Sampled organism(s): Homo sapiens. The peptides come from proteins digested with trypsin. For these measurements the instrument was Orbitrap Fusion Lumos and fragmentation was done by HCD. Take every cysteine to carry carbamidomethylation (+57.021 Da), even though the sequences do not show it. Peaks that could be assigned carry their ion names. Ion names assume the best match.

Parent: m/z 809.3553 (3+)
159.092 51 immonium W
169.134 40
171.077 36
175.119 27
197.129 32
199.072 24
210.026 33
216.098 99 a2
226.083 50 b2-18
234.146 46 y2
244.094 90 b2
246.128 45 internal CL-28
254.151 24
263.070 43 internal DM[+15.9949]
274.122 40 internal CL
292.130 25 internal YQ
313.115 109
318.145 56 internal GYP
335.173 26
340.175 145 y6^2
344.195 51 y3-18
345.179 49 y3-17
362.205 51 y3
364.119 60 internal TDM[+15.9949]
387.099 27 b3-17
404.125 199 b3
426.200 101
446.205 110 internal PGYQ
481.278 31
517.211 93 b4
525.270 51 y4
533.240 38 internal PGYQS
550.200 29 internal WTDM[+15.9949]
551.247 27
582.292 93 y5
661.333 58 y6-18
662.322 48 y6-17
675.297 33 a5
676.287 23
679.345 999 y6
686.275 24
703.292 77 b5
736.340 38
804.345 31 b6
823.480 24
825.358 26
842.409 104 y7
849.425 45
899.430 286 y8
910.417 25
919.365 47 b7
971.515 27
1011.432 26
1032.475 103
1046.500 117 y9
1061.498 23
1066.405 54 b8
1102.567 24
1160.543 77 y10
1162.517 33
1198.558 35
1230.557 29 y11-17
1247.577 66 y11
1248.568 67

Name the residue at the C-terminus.
Lysine, K.

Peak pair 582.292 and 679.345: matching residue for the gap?
The two peaks differ by 97.053; this matches proline (P), residue mass 97.053.

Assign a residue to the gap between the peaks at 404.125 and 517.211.
The distance between the peaks is 113.086, which fits the residue mass of leucine or isoleucine (L/I), 113.084.

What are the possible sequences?
NECLWTDM[+15.9949]LSNFGYPGYQSK (confidence 0.99)